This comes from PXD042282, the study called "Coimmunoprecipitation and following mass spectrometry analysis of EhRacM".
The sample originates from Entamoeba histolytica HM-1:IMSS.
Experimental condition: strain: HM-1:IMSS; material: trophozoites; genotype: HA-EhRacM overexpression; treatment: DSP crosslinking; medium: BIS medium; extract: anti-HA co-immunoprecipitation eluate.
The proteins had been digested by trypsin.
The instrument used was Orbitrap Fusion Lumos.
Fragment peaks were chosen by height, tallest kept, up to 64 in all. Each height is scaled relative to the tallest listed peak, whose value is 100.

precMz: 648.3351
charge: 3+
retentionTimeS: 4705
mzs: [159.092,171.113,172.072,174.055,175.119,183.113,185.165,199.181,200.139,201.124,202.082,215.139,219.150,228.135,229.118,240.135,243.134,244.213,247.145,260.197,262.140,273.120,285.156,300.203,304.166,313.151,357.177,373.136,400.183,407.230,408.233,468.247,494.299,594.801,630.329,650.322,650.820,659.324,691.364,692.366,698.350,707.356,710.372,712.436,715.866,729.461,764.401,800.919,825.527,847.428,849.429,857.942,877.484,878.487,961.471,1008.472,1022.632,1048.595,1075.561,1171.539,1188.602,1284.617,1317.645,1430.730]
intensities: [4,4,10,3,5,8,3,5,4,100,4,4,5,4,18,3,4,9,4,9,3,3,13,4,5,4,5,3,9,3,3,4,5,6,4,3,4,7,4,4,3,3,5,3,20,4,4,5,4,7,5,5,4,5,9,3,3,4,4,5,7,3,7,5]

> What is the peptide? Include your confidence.
DLNGIIENLNHTDAYLK
Confidence in the match: 99%

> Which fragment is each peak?
GI internal (171.113); NG internal (172.072); LN-CO internal (200.139); a2 (201.124); IE-CO internal (215.139); LN internal (228.135); b2 (229.118); IE internal (243.134); y2 (260.197); LNG internal (285.156); IEN internal (357.177); b4 (400.183); y4 (494.299); y10^2+ (594.801); y11-H2O^2+ (650.322); y11-NH3^2+ (650.820); y11^2+ (659.324); y6-H2O (692.366); y12-NH3^2+ (707.356); y6 (710.372); y12^2+ (715.866); y14^2+ (800.919); y7 (847.428); y15-NH3^2+ (849.429); y15^2+ (857.942); y8 (961.471); y10 (1188.602); y11 (1317.645); y12 (1430.730)

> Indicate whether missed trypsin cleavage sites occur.
No missed cleavages.

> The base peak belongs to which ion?
The signal at m/z 201.124 is annotated a2: the first 2 residues (DL), charge 1+, minus CO.

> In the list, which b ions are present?
b2 and b4.

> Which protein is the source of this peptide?
Uncharacterized protein (EHI_169970, C4M1B9), residues 212 to 228.